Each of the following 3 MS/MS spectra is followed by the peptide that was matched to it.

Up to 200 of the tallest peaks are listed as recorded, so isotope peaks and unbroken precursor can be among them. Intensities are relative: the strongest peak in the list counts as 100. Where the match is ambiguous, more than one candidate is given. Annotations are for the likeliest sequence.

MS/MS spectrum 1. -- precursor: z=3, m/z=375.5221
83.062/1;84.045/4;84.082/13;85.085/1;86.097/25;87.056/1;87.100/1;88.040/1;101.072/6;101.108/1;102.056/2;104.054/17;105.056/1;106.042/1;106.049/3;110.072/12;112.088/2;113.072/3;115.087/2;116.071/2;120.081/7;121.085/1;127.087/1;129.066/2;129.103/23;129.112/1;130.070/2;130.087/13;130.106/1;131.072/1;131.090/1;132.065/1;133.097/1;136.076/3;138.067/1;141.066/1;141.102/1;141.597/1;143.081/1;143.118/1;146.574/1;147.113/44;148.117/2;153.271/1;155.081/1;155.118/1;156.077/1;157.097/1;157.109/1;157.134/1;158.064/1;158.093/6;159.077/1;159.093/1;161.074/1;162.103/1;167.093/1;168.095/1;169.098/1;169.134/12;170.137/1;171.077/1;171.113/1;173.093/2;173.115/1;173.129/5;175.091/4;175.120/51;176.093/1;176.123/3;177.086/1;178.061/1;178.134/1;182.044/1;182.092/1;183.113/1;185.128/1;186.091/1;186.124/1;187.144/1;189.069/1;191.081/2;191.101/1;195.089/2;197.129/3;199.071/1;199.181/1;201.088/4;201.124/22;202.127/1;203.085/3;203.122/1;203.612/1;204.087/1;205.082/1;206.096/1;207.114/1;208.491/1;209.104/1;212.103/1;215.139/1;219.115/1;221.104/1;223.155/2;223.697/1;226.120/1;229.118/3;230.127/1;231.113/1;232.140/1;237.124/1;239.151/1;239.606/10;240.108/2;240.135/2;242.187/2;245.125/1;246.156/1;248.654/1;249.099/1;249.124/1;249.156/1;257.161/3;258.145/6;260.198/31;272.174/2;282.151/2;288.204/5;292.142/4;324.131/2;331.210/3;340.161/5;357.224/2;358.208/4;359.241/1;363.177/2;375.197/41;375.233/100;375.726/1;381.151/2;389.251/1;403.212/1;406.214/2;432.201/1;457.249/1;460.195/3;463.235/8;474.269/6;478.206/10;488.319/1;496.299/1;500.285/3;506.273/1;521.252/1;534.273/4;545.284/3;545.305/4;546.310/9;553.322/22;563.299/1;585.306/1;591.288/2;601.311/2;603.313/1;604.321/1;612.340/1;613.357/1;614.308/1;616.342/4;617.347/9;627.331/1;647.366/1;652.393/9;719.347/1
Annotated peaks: 147.113: y1, 406.214: y3, 203.612: y3(2+), 463.235: y4, 534.273: y5, 155.081: b2, 292.142: b3, 146.574: b3(2+), 363.177: b4, 182.092: b4(2+), 478.206: b5, 239.606: b5(2+), 591.288: b6, 719.347: b8, 129.103: y1-H2O, 130.087: y1-NH3, 257.161: y2-H2O, 258.145: y2-NH3, 460.195: b5-H2O, 127.087: a2, 563.299: a6, 324.131: int. HAD, 381.151: int. GHAD, 84.045: imm(Q-NH3), 84.082: imm(K-NH3), 86.097: imm(L/I), 88.040: imm(D), 101.072: imm(Q), 101.108: imm(K), 104.054: imm(M), 110.072: imm(H), 85.085: imm(K-NH3) iso1, 87.100: imm(L/I) iso1, 105.056: imm(M) iso1, 131.090: y1-NH3 iso1, 148.117: y1 iso1, 240.108: b5(2+) iso1
Candidate sequences:
1. PGHADLAGMQK	very high, 99%
Modified residues: none | Intensity explained: 32%

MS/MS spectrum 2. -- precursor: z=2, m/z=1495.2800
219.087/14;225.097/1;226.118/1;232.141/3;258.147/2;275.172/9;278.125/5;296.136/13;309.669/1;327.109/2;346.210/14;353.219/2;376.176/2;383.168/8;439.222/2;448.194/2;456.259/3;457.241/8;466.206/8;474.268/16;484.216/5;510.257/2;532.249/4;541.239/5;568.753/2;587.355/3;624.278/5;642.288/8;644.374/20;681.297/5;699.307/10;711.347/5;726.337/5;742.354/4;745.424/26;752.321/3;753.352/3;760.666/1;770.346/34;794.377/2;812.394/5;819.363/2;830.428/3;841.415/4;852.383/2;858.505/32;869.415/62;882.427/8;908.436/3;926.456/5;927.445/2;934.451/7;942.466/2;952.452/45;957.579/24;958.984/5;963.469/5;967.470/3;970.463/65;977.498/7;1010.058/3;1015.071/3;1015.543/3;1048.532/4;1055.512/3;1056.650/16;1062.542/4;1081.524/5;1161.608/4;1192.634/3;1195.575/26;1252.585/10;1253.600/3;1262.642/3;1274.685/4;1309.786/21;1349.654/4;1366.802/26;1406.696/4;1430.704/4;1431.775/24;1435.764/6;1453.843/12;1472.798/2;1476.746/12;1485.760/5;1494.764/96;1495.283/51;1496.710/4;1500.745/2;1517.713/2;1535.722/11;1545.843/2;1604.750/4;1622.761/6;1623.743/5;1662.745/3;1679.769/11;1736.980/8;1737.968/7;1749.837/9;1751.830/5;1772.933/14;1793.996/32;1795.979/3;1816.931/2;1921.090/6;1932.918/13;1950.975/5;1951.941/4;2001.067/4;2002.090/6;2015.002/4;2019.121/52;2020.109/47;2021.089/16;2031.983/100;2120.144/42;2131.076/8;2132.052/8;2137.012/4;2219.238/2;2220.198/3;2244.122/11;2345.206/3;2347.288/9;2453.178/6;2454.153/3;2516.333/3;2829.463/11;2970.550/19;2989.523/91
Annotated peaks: 275.172: y3, 346.210: y4, 474.268: y5, 587.355: y6, 644.374: y7, 745.424: y8, 858.505: y9, 957.579: y10, 1056.650: y11, 1309.786: y14, 1366.802: y15, 1453.843: y16, 1736.980: y18, 1793.996: y19, 2019.121: y21, 1010.058: y21(2+), 2120.144: y22, 2219.238: y23, 2347.288: y25, 296.136: b3, 383.168: b4, 484.216: b5, 541.239: b6, 642.288: b7, 699.307: b8, 770.346: b9, 869.415: b10, 970.463: b11, 1195.575: b13, 1252.585: b14, 1349.654: b15, 1535.722: b16, 1622.761: b17, 1679.769: b18, 1932.918: b21, 2031.983: b22, 2131.076: b23, 2244.122: b24, 2345.206: b25, 258.147: y3-NH3, 457.241: y5-NH3, 278.125: b3-H2O, 466.206: b5-H2O, 624.278: b7-H2O, 681.297: b8-H2O, 952.452: b11-H2O, 1517.713: b16-H2O, 1604.750: b17-H2O, 1662.745: b18-NH3, 908.436: b20-H2O(2+), 742.354: a9, 841.415: a10, 942.466: a11, 225.097: int. HS, 226.118: int. PQ, 353.219: int. PGVV, 2020.109: y21 iso1
Candidate sequences:
1. SAHSTGTGAVTPQGPWSGPGVVVLTGIQAAGK at M+1	very high, 99%
Modified residues: none | Intensity explained: 61%

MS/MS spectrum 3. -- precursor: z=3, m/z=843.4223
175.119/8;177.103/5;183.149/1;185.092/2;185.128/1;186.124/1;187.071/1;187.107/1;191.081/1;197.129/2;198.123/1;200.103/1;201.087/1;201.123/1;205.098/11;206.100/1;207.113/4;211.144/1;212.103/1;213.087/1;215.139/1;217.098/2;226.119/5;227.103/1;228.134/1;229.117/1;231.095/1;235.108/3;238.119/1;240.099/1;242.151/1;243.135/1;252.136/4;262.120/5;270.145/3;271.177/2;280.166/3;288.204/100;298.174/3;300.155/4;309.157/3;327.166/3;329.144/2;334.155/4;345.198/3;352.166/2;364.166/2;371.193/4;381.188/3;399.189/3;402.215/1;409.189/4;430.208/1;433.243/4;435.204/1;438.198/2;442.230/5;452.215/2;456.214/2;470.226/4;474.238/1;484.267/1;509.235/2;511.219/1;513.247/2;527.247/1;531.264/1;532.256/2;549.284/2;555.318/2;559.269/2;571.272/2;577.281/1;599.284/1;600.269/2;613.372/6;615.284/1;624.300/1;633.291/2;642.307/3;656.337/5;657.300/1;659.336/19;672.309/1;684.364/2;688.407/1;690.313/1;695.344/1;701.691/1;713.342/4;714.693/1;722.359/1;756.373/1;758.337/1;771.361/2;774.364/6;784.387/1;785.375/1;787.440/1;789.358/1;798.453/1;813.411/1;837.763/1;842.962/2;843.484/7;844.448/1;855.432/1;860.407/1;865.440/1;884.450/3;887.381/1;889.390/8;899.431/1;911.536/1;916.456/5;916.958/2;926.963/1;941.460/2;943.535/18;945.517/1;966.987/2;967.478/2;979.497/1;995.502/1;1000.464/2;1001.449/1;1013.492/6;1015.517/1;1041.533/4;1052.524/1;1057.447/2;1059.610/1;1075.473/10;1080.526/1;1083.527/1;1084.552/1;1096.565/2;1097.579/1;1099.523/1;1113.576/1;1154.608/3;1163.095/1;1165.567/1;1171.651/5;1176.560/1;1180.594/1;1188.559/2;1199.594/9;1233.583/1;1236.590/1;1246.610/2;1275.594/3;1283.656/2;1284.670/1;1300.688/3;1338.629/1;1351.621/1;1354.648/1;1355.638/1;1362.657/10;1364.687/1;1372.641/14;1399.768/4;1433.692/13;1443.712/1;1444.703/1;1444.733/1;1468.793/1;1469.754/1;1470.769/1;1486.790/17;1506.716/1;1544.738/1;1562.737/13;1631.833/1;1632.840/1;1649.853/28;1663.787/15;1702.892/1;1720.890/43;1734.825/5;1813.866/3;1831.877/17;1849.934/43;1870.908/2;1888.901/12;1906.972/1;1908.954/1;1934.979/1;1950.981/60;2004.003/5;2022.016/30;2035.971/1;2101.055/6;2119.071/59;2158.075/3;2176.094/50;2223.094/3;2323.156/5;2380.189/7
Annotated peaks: 175.119: y1, 288.204: y2, 613.372: y5, 943.535: y8, 1171.651: y10, 1300.688: y11, 1399.768: y12, 1486.790: y13, 1649.853: y14, 1720.890: y15, 1849.934: y16, 1950.981: y17, 2022.016: y18, 2119.071: y19, 2176.094: y20, 2323.156: y21, 2380.189: y22, 205.098: b2, 352.166: b3, 409.189: b4, 577.281: b6, 271.177: y2-NH3, 1041.533: y9-NH3, 1283.656: y11-NH3, 1469.754: y13-NH3, 1631.833: y14-H2O, 1702.892: y15-H2O, 966.987: y17-H2O(2+), 2004.003: y18-H2O, 2101.055: y19-H2O, 2158.075: y20-H2O, 334.155: b3-H2O, 559.269: b6-H2O, 789.358: b8-H2O, 177.103: a2, 549.284: a6, 183.149: int. PL-CO, 187.107: int. SV, 201.087: int. EA, 201.123: int. VE-CO, 207.113: int. AY-CO, 211.144: int. PL, 215.139: int. EI-CO, 226.119: int. GPA, 229.117: int. VE, 235.108: int. AY, 243.135: int. EI, 252.136: int. PAT-H2O, 262.120: int. GFG, 270.145: int. PAT, 327.166: int. GPAT, 399.189: int. PATE, 470.226: int. PATEA, 633.291: int. PATEAY, 206.100: b2 iso1, 1284.670: y11-NH3 iso1, 1470.769: y13-NH3 iso1, 1632.840: y14-H2O iso1
Candidate sequences:
1. FGFGPATEAYSVEIDSSRPLDLR at M+1	very high, 99%
Modified residues: none | Intensity explained: 63%

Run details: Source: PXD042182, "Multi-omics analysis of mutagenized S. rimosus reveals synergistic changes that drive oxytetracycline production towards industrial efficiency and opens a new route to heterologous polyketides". The sample originates from Streptomyces rimosus subsp. rimosus. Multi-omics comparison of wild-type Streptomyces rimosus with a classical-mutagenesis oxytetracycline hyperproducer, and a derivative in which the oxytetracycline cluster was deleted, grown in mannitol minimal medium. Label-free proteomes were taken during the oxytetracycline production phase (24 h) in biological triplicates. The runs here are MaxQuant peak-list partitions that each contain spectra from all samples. Enzymatic digestion was performed using trypsin. Acquired on Q Exactive HF. Fragment m/z values are singly charged equivalents where a charge could be assigned, and as recorded otherwise.